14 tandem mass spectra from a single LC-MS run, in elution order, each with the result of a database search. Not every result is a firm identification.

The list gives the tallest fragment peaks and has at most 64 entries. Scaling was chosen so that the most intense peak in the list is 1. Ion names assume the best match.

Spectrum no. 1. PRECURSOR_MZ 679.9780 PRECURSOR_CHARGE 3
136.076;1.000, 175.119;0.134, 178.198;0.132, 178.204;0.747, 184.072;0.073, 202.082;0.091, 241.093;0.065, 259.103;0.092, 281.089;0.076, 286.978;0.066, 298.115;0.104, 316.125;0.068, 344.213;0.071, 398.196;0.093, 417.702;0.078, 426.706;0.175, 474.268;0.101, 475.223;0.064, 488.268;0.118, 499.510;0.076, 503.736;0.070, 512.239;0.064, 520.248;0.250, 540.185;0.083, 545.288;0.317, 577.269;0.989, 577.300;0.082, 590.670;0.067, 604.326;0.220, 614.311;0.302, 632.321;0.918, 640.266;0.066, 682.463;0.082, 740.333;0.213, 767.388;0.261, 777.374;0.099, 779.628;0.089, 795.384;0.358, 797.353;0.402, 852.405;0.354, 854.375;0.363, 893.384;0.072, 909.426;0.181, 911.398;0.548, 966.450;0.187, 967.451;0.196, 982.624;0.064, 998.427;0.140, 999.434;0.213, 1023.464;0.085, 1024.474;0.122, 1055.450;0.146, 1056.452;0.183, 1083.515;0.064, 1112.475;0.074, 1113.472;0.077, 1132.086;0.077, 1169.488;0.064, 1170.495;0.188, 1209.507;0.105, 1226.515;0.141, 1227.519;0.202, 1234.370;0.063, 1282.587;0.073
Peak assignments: no assignments
Ranked matches: unassigned

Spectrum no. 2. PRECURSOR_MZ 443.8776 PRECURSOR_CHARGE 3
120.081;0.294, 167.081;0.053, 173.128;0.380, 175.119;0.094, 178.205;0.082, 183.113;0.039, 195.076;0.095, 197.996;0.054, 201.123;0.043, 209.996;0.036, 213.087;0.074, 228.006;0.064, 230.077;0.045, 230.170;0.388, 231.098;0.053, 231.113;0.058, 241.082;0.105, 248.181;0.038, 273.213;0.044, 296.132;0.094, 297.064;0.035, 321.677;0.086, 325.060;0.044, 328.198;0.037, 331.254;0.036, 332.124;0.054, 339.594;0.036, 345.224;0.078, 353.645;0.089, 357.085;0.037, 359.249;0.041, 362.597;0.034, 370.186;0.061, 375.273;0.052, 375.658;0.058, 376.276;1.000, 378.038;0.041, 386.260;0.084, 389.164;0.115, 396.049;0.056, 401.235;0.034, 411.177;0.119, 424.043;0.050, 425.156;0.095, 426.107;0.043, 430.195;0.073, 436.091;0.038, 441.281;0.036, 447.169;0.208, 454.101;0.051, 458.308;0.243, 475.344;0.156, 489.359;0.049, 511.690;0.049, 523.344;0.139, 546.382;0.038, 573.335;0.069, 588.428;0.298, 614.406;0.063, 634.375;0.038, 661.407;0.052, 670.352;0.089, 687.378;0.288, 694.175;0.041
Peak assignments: no assignments
Ranked matches: no confident match

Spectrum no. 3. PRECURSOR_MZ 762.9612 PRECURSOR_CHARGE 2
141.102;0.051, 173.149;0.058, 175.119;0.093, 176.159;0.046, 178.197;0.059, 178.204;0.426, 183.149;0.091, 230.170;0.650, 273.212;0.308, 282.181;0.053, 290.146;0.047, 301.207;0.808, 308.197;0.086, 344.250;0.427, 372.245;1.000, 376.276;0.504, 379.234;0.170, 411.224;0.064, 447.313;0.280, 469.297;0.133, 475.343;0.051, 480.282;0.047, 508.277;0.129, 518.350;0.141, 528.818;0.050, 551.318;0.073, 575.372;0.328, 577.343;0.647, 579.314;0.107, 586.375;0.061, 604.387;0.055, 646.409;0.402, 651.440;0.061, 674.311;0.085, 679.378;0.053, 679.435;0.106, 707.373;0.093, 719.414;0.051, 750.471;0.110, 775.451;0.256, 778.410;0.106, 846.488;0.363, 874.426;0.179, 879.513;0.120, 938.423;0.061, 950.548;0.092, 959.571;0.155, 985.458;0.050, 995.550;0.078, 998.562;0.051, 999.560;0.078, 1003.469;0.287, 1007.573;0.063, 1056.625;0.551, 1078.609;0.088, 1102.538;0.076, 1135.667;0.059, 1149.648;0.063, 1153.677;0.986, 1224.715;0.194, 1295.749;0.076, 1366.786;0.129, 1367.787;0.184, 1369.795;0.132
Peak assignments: no assignments
Ranked matches: unassigned

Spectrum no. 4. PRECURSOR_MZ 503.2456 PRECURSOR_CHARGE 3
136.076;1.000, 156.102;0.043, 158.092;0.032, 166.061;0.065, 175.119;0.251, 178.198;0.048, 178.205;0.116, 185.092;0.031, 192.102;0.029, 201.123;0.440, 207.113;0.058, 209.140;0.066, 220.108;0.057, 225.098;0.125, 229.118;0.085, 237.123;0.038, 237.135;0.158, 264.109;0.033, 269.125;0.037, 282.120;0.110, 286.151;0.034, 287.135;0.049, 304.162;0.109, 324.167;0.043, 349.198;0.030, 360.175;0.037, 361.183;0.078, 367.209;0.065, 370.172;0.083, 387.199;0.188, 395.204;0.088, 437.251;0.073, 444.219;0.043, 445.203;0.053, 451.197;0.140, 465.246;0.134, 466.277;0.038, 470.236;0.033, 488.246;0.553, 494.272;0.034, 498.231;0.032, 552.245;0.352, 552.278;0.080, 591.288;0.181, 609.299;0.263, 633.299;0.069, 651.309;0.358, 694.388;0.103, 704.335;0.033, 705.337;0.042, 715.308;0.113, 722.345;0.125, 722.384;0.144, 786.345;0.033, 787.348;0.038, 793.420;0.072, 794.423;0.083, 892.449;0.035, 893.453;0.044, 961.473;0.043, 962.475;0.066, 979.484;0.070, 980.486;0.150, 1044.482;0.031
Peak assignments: no assignments
Ranked matches: not identified

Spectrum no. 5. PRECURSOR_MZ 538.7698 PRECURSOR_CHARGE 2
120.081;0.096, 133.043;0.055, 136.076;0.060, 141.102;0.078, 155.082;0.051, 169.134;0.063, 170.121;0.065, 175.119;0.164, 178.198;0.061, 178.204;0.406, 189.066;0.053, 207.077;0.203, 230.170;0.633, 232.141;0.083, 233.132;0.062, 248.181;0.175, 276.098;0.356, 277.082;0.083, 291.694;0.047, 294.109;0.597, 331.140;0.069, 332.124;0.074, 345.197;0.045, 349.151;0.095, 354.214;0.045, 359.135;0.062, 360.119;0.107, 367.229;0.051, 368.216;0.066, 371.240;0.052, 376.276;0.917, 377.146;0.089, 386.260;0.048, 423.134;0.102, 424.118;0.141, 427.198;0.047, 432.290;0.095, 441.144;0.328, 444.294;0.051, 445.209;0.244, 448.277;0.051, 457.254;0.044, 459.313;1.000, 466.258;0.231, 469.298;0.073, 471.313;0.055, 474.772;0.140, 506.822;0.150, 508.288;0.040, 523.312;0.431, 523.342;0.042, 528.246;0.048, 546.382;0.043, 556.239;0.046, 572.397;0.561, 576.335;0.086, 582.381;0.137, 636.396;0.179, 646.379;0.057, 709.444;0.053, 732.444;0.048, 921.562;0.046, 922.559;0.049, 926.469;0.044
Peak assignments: no assignments
Ranked matches: unassigned

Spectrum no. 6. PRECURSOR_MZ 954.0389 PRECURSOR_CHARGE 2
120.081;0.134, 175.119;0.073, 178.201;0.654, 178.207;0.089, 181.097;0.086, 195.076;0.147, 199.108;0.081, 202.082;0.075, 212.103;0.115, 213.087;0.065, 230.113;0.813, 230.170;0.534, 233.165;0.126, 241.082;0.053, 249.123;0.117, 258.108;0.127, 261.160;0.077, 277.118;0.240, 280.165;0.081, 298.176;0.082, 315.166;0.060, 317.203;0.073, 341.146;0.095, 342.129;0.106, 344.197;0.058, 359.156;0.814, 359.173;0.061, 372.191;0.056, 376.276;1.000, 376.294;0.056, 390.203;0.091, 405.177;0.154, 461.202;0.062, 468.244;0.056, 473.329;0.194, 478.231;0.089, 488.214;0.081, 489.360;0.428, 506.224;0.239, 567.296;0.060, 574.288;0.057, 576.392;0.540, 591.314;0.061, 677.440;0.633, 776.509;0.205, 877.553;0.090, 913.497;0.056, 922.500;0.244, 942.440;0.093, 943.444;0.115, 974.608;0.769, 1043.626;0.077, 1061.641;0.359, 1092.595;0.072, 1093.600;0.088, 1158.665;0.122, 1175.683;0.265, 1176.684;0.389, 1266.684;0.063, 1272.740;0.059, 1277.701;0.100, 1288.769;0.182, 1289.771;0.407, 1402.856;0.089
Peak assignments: no assignments
Ranked matches: not identified

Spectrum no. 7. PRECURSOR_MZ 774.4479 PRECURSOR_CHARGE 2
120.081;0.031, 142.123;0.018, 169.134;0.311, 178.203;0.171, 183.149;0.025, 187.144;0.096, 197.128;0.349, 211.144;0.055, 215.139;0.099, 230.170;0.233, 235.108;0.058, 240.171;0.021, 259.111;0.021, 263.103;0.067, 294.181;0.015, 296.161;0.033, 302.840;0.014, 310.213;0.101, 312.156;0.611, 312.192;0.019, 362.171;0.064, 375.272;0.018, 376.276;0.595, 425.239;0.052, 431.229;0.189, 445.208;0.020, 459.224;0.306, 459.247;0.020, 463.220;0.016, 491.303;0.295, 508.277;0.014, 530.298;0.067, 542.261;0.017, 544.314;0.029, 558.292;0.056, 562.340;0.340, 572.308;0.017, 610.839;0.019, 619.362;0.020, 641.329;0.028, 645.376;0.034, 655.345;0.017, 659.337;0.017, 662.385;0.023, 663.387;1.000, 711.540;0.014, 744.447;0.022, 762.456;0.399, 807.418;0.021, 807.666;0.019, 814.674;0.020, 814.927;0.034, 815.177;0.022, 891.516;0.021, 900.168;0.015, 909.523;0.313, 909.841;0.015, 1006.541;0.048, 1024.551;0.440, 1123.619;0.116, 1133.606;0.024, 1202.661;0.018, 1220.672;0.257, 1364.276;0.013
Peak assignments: no assignments
Ranked matches: no reliable match

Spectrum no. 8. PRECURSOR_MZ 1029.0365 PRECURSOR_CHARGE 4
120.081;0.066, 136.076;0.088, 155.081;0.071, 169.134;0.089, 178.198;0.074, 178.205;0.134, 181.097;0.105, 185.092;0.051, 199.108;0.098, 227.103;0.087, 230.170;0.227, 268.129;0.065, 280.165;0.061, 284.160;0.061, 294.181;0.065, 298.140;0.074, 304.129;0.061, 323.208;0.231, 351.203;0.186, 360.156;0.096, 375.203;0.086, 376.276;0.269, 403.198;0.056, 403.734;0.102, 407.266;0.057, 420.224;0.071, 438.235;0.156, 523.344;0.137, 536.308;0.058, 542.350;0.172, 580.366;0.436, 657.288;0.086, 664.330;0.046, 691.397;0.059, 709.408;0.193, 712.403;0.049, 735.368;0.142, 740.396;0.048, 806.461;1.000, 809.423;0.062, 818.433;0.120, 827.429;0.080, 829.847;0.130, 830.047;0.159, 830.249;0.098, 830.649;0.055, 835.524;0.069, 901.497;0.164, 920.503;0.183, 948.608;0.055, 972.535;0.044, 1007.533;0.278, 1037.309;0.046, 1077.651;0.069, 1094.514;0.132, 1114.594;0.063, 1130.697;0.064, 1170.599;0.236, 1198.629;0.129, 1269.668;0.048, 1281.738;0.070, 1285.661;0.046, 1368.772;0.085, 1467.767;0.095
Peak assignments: 376.276 (y1), 523.344 (y2), 580.366 (y3), 709.408 (y4), 806.461 (y5), 403.734 (y5^2+), 920.503 (y6), 1007.533 (y7), 1170.599 (y8), 1269.668 (y9), 1467.767 (y11), 185.092 (b2), 691.397 (y4-18), 155.081 (internal PG), 181.097 (internal PT-18), 199.108 (internal PT), 227.103 (internal PE), 284.160 (internal PVS), 294.181 (internal PPV), 298.140 (internal PEA), 351.203 (internal PGPV), 360.156 (internal PFD), 407.266 (internal PPVI), 438.235 (internal PGPVS), 536.308 (internal PPVIE), 542.350 (internal PSK(tmt)), 657.288 (internal PEAPFD), 835.524 (internal PSK(tmt)PPV), 901.497 (internal PFDPSK(tmt)), 120.081 (imm F), 136.076 (imm Y), 230.170 (intact tag)
Ranked matches:
1) (ac)-AAPGPVSPEAPFDPSK(tmt)PPVIEGFSPTVYSNPEGFK(tmt)	highly likely
Theoretical neutral mass: 4112.1188 Da; Share of listed intensity explained: 65%

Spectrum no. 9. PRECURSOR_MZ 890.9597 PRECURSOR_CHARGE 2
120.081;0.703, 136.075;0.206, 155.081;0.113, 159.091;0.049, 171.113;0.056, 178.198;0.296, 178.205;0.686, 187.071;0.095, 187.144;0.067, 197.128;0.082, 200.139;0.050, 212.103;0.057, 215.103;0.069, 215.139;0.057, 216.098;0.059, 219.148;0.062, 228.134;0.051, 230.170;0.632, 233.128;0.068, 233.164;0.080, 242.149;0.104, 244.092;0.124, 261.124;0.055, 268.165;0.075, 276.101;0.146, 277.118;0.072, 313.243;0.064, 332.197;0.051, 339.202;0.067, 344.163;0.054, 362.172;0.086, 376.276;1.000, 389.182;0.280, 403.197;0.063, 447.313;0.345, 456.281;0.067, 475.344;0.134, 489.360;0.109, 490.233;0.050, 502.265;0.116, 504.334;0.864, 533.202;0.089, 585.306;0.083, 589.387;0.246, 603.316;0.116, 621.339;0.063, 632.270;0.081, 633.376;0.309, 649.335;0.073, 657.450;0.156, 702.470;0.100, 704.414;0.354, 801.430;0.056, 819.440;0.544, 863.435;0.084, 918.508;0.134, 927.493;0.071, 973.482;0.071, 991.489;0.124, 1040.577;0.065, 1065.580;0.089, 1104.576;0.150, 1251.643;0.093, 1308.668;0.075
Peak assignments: no assignments
Ranked matches: not identified

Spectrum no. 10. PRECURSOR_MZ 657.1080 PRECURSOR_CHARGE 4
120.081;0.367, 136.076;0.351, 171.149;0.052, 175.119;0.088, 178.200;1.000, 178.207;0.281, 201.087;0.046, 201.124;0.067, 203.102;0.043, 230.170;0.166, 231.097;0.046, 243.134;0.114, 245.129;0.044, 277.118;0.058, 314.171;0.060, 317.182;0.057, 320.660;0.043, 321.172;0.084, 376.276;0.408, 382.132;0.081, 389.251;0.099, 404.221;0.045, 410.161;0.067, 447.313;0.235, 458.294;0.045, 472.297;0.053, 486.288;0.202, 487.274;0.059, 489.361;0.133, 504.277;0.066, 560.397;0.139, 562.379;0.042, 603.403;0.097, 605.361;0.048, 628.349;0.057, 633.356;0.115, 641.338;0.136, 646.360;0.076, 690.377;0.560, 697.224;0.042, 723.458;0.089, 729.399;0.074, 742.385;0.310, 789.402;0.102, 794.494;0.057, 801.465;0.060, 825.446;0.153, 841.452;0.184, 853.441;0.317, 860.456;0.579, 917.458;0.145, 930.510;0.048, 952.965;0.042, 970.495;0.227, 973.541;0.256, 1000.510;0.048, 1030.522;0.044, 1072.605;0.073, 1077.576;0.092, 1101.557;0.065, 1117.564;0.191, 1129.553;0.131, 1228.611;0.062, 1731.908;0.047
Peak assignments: 376.276 (y1), 489.361 (y2), 603.403 (y3), 472.297 (b2), 646.360 (b4), 860.456 (b6), 973.541 (b7), 1072.605 (b8), 801.465 (y5-64), 930.510 (y6-64), 1077.576 (y7-64), 628.349 (b4-18), 314.171 (internal IEA), 120.081 (imm F), 230.170 (intact tag)
Ranked matches:
1) (tmt)-ELSSVDLVIEAVFEDM(ox)NLK(tmt)	highly likely
Theoretical neutral mass: 2624.4025 Da; Share of listed intensity explained: 28%

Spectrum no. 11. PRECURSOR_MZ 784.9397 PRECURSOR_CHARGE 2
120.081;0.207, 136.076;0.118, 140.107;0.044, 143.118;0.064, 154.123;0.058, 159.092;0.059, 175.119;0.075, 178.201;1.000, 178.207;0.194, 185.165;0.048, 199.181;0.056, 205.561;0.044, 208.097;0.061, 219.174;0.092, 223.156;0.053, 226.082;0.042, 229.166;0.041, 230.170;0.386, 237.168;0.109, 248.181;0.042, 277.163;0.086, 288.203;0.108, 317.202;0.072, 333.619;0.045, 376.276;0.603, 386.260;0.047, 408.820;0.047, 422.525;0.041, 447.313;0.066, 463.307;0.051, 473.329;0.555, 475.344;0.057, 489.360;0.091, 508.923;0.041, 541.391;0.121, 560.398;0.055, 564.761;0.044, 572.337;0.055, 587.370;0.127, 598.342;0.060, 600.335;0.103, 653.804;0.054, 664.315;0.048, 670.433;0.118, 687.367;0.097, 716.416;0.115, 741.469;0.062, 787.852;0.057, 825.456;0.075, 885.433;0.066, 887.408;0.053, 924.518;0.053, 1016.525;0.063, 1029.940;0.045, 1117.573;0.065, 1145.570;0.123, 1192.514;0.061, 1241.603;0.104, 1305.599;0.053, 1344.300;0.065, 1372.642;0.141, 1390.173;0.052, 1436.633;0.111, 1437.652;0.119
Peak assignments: no assignments
Ranked matches: unassigned

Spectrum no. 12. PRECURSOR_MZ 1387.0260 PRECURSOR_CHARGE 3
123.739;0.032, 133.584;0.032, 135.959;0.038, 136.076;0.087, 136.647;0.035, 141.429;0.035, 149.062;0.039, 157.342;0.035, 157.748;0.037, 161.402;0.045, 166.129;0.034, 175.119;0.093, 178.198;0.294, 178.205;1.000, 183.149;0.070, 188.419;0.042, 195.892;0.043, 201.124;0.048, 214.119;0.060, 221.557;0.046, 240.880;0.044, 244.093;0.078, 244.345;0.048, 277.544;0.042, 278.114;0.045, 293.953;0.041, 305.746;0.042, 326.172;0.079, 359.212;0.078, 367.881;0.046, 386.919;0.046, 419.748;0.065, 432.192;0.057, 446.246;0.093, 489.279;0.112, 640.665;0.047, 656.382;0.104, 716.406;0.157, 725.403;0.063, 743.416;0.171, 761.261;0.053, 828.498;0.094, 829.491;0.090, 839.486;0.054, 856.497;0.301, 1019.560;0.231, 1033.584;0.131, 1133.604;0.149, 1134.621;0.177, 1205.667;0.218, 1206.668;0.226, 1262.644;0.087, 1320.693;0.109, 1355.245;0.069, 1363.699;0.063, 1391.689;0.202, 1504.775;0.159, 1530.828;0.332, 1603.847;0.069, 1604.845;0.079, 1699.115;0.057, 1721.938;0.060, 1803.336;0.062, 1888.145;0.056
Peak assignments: no assignments
Ranked matches: no peptide assigned

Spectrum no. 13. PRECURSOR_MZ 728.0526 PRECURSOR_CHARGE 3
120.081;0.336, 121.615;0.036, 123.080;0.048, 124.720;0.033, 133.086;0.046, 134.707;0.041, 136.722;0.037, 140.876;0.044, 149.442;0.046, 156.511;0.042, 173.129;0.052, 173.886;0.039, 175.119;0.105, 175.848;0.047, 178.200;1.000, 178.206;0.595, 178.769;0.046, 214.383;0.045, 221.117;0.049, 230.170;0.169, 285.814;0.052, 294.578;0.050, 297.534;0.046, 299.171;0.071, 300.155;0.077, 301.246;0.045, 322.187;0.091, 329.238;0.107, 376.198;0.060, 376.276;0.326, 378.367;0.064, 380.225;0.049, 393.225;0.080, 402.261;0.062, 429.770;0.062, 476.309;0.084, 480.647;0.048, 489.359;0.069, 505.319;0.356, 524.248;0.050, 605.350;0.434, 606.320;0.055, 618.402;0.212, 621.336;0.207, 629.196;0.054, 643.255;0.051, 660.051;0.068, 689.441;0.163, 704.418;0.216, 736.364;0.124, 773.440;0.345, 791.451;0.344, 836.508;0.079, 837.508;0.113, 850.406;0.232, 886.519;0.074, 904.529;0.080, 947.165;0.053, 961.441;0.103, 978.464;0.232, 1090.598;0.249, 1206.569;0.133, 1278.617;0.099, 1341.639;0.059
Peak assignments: no assignments
Ranked matches: no confident match
Several fragments fit a peptide of similar m/z: (tmt)-VFEVSLADLQNDEVAFR, charge 3, m/z 727.72; its peaks: 175.119 (y1), 322.187 (y2), 393.225 (y3), 476.309 (b2), 605.350 (b3), 621.336 (y5), 704.418 (b4), 736.364 (y6), 791.451 (b5), 850.406 (y7), 904.529 (b6), 978.464 (y8), 1090.598 (b8), 1206.569 (y10)

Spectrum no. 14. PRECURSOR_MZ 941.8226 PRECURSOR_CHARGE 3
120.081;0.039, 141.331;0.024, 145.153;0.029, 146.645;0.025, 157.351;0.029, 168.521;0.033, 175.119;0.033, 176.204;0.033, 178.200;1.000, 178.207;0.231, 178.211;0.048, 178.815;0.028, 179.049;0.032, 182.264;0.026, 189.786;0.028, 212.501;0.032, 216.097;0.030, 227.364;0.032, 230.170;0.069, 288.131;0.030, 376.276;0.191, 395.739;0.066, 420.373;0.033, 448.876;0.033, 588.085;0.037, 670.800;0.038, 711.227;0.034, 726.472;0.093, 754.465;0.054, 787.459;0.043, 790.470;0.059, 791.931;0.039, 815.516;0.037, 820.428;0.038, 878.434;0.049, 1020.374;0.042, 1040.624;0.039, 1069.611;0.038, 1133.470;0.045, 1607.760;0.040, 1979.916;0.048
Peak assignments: no assignments
Ranked matches: unknown

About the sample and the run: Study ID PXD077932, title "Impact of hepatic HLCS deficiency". The specimen is from Mus musculus. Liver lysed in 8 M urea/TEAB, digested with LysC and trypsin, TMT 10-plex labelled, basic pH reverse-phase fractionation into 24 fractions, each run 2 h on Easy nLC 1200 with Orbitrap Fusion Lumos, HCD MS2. The peptides come from proteins digested with trypsin. The fragmentation method was HCD, and the measurements were made on Orbitrap Fusion Lumos.